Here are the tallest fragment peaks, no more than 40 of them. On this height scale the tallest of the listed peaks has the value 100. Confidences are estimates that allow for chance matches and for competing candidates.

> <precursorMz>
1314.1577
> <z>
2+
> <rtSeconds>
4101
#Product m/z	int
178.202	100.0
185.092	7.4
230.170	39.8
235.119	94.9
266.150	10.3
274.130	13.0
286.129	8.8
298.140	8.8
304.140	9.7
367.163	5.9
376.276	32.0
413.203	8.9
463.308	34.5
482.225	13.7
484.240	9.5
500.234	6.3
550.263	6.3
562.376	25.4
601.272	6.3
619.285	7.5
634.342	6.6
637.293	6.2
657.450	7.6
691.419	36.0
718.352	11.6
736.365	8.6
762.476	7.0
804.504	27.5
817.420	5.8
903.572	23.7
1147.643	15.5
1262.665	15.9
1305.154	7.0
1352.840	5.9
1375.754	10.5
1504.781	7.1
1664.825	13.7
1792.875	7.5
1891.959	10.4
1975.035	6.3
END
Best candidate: HPSVESVVQC[Carbamidomethyl]EIDEDVIEVSK[TMT6plex] (very high, 99%)
Modifications: carbamidomethylation on C10 and a TMT 6/10/11-plex tag on K21; Chemical formula: C109[13C]4H184N27[15N]O41S; Bonds covered: 15 of 20; Protein: Spermidine synthase (Srm, Q64674); Measured neutral mass: 2626.301 Da
Marked peaks:
y1: 376.276
y2: 463.308
y3: 562.376
y4: 691.419
y5: 804.504
y6: 903.572
y8: 1147.643
y9: 1262.665
y10: 1375.754
y12: 1664.825
y13: 1792.875
y14: 1891.959
b2: 235.119
b5: 550.263
b6: 637.293
b7: 736.365
b3-H2O: 304.140
b6-H2O: 619.285
b7-H2O: 718.352
b8-H2O: 817.420
parent-H2O++: 1305.154
int. PS: 185.092
int. PSVE: 413.203
int. PSVES: 500.234
tag ion: 230.170

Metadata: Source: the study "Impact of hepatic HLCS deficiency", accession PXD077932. Species sampled: Mus musculus. Protease used: trypsin. Mass spectrometer Orbitrap Fusion Lumos, fragmentation HCD.